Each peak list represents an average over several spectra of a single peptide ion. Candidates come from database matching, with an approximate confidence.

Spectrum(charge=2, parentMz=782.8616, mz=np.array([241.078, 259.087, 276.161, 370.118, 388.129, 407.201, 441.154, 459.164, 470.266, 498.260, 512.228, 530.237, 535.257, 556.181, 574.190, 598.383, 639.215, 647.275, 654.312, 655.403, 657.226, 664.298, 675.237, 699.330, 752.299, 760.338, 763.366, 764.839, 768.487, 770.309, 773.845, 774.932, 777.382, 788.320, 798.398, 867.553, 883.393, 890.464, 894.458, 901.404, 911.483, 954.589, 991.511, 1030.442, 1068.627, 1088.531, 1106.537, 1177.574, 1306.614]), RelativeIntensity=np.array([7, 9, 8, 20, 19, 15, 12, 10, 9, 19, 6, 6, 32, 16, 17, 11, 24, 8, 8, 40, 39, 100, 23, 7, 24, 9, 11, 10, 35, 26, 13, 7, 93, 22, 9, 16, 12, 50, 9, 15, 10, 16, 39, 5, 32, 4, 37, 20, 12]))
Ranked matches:
1) EEEADTLIEQMTR	very strong, 99%
Modified residues: none; Elemental formula: C63H105N17O27S; Intensity explained: 68%; Backbone bonds with an ion: 10 of 12
Fragment assignments: 664.30 y5 | 777.38 y6 | 890.46 y7 | 991.51 y8 | 657.23 b6-H2O | 1106.54 y9 | 535.26 y4 | 770.31 b7-H2O | 675.24 b6 | 788.32 b7 | 1177.57 y10 | 370.12 b3-H2O | 388.13 b3 | 574.19 b5 | 556.18 b5-H2O | 407.20 y3 | 901.40 b8 | 773.85 precursor-H2O++ | 441.15 b4-H2O | 883.39 b8-H2O | 1306.61 y11 | 459.16 b4 | 259.09 b2 | 647.28 y5-NH3 | 276.16 y2 | 241.08 b2-H2O | 1030.44 b9 | 1088.53 y9-H2O

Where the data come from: The analysed material came from Zea mays. Ion dissociation was performed by CID.